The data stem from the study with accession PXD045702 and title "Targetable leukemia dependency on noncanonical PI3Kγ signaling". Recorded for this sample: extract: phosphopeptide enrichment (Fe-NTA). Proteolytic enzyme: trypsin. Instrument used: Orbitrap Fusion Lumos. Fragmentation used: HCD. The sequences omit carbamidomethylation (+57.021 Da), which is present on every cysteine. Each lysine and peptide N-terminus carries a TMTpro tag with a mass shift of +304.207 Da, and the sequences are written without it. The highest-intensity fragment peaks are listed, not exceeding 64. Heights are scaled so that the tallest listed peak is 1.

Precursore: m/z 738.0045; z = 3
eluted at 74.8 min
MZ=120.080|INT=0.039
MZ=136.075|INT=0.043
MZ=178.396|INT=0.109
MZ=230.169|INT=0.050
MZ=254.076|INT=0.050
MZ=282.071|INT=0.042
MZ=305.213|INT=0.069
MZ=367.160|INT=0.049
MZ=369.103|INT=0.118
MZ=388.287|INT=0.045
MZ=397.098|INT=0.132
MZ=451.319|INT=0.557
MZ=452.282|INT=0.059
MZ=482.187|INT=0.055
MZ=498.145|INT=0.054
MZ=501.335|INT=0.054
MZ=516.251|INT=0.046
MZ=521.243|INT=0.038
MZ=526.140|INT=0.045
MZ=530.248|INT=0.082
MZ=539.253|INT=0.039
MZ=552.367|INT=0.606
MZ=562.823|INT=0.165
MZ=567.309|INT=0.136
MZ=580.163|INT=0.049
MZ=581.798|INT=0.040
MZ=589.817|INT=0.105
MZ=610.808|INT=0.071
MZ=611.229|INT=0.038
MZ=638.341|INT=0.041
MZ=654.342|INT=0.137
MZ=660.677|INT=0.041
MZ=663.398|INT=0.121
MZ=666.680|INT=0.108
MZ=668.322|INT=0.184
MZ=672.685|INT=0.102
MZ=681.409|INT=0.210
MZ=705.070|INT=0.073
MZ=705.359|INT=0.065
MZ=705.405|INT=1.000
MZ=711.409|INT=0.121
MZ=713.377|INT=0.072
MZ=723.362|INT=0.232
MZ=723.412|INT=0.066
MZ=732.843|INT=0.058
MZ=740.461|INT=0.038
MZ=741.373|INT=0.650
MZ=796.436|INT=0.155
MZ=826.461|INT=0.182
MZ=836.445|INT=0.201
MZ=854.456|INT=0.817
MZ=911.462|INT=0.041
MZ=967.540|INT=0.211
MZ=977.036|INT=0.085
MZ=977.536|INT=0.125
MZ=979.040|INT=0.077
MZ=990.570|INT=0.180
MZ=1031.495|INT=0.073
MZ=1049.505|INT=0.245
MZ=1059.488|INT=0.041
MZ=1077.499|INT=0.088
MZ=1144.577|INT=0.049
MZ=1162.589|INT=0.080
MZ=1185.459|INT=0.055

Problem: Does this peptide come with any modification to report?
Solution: Yes, the following: phosphorylation on S7 and phosphorylation on S8.

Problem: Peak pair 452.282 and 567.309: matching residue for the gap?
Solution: The distance between the peaks is 115.027, which fits the residue mass of aspartate (D), 115.027.

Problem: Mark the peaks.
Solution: 451.32 = y1 +K, 552.37 = y2 +T, 681.41 = y3 +E, 796.44 = y4 +D, 911.46 = y5 +D, 452.28 = b1 +F, 567.31 = b2 +D, 654.34 = b3 +S, 741.37 = b4 +S, 854.46 = b5 +L, 967.54 = b6 +L, 663.40 = y3-H2O, 723.36 = b4-H2O, 836.45 = b5-H2O, 713.38 = a4, 826.46 = a5, 120.08 = imm(F), 305.21 = tag ion

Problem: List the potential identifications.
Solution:
- FDSSLLS(+79.97)S(+79.97)DDETK, 99%